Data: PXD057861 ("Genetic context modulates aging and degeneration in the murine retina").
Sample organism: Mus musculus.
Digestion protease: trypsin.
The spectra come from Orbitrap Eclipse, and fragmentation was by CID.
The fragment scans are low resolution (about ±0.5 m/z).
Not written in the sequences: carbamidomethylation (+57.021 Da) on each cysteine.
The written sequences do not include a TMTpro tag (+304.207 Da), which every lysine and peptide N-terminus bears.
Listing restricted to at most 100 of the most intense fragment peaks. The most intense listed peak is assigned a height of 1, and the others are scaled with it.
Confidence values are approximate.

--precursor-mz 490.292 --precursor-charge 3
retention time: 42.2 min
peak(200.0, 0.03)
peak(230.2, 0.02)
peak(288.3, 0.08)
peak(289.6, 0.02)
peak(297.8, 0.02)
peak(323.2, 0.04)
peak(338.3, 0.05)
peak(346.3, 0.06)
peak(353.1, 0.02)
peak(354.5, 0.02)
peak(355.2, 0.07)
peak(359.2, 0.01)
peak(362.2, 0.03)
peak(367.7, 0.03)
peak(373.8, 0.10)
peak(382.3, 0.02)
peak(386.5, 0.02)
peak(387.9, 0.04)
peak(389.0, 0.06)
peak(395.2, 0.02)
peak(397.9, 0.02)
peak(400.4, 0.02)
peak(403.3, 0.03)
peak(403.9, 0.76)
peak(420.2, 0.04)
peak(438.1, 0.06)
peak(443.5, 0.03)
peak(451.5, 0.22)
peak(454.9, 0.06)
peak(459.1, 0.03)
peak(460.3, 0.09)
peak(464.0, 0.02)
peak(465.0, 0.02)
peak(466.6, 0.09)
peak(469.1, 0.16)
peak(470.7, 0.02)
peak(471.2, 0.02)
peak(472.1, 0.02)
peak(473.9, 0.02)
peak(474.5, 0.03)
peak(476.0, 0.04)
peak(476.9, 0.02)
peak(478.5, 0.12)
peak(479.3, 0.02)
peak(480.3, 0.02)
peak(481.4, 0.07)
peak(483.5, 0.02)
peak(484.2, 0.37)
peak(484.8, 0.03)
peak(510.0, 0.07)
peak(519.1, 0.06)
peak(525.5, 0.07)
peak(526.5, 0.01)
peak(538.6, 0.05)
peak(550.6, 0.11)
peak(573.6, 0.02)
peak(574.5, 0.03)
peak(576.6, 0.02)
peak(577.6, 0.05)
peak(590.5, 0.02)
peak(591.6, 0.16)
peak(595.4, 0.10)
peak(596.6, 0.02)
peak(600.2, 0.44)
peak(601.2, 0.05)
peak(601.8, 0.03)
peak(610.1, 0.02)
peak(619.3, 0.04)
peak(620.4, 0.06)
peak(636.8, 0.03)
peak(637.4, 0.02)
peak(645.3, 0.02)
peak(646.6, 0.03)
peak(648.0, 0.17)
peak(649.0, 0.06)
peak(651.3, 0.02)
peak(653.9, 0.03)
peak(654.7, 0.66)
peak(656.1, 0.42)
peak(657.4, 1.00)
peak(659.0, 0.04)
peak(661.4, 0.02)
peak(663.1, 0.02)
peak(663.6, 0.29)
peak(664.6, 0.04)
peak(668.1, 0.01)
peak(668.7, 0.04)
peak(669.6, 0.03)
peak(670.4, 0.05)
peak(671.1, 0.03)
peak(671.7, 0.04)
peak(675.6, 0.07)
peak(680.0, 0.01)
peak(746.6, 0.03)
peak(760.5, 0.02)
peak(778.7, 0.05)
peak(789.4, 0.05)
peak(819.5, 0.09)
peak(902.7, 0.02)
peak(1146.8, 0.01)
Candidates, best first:
- QIEAQGSK | 0.80
- DRDDIVK | 0.10
More than one sequence is compatible with the scan.
Marked peaks (top candidate): 451.5 y1; 595.4 y3; 519.1 y7²⁺; 675.6 b3; 746.6 b4; 373.8 b4²⁺; 466.6 b6²⁺; 577.6 y3-H2O; 657.4 b3-H2O; 596.6 y3 M+1